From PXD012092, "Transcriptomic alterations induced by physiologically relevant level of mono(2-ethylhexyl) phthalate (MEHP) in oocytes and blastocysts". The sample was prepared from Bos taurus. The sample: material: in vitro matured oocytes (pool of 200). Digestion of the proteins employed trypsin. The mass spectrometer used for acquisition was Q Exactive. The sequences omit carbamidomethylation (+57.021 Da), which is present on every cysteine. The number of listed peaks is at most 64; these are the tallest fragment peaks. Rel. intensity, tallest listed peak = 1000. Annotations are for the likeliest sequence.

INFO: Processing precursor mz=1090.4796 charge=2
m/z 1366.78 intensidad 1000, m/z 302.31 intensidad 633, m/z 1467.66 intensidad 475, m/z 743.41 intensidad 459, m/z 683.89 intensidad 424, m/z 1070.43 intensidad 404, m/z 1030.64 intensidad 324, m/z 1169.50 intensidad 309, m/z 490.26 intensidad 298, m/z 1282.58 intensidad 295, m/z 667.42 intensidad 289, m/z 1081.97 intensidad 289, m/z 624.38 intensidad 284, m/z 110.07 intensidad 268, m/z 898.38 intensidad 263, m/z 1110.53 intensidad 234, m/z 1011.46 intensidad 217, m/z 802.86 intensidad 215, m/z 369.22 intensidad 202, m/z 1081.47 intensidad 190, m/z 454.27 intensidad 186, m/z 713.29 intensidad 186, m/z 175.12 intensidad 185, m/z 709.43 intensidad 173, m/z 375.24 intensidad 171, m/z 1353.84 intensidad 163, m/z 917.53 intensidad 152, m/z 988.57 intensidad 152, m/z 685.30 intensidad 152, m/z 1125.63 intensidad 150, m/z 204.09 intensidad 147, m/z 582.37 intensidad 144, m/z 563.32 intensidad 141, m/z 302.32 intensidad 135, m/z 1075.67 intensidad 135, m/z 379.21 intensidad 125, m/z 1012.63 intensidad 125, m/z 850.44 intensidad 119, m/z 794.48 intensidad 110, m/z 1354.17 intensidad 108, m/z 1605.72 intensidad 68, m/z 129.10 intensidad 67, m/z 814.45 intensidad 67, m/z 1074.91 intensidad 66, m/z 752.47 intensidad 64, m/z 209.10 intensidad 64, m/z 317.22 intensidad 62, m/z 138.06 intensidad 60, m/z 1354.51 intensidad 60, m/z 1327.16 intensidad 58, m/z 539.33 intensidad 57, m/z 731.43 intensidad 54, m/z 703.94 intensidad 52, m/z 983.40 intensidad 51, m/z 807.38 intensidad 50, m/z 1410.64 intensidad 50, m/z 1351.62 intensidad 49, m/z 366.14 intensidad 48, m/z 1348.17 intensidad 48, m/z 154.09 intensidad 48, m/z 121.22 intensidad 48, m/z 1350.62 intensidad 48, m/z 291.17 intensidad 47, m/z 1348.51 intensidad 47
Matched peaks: imm(H) (110.07); y1 (175.12); y3 (375.24); y4 (490.26); a6 (685.30); b6 (713.29); y14++ (802.86); b8 (898.38); y8 (983.40); b9 (1011.46); y9 (1070.43); parent-H2O++ (1081.47); parent-NH3++ (1081.97); b10 (1110.53); y10 (1169.50); y11 (1282.58); y12 (1410.64); y13 (1467.66)
Top hit: MTVDEHGQLVSCSMDDTVR, 99%
PTMs: only the fixed ones; Molecular formula: C86H142N26O34S3; Monoisotopic mass: 2178.9344 Da; Precursor error: +4.7 ppm; Explained intensity: 37%; Bonds covered: 10 of 18; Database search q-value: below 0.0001; Source protein: WD repeat-containing protein 1 (WDR1, Q2KJH4); Position in protein: 371-389